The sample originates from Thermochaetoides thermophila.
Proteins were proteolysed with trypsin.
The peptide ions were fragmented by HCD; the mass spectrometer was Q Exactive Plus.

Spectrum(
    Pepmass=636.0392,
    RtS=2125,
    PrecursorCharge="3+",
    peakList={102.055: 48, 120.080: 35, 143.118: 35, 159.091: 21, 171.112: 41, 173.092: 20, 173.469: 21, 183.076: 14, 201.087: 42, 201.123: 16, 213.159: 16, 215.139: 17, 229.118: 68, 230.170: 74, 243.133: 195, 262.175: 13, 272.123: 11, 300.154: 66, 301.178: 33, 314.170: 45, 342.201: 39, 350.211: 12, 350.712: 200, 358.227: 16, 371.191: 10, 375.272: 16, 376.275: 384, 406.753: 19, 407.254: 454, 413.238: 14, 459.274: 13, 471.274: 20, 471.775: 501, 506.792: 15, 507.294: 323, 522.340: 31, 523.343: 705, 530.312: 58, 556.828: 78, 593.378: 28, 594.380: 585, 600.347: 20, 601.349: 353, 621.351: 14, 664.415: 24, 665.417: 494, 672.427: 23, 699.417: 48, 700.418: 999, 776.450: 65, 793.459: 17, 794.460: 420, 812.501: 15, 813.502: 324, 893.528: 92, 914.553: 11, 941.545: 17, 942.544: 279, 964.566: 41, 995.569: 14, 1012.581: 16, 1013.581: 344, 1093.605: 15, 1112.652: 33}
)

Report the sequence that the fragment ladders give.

Precursor record: m/z 636.0392 | charge 3+ | neutral mass 1905.096 Da.

The y ions, taken from the C-terminus, build up from water plus a proton (19.018):
y1 376.275: +357.257 = K(+229.16)
y2 523.343: +147.068 = F
y3 594.380: +71.037 = A
y4 665.417: +71.037 = A
y5 794.460: +129.043 = E
y6 893.528: +99.068 = V
y7 964.566: +71.038 = A
y8 1093.605: +129.039 = E
Subtracting the last y ion from MH+: 812.50 = a gap (residues unknown)

b series, N-terminal residue first, counted from a proton (1.007):
b1 358.227: +357.220 = Q with the terminal +229.16
b2 459.274: +101.047 = T
b3 530.312: +71.038 = A
b4 601.349: +71.037 = A
b5 700.418: +99.069 = V
b6 813.502: +113.084 = L/I
b7 942.544: +129.042 = E
b8 1013.581: +71.037 = A
b9 1112.652: +99.071 = V

For the matched peptide, [TMT6plex]-QTAAVLEAVEAAFK[TMT6plex], the calculated mass is 1905.098 Da. Note that the steps do not separate L from I.

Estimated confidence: 99%
Assignments: 102.055 -> imm E, 120.080 -> imm F, 143.118 -> internal AV-CO, 171.112 -> internal AV, 173.092 -> internal TA, 183.076 -> internal EA-H2O, 201.087 -> internal EA, 201.123 -> internal VE-CO, 213.159 -> internal VL, 215.139 -> internal LE-CO, 229.118 -> internal VE, 230.170 -> tag ion, 243.133 -> internal LE, 262.175 -> y2++, 272.123 -> internal EAA, 300.154 -> internal EAV, 314.170 -> internal LEA, 342.201 -> internal VLE, 358.227 -> b1, 371.191 -> internal AVEA, 376.275 -> y1, 413.238 -> internal AVLE, 459.274 -> b2, 523.343 -> y2, 530.312 -> b3, 594.380 -> y3, 601.349 -> b4, 665.417 -> y4, 672.427 -> a5, 700.418 -> b5, 776.450 -> y5-H2O, 794.460 -> y5, 813.502 -> b6, 893.528 -> y6, 914.553 -> a7, 942.544 -> b7, 964.566 -> y7, 995.569 -> b8-H2O, 1013.581 -> b8, 1093.605 -> y8, 1112.652 -> b9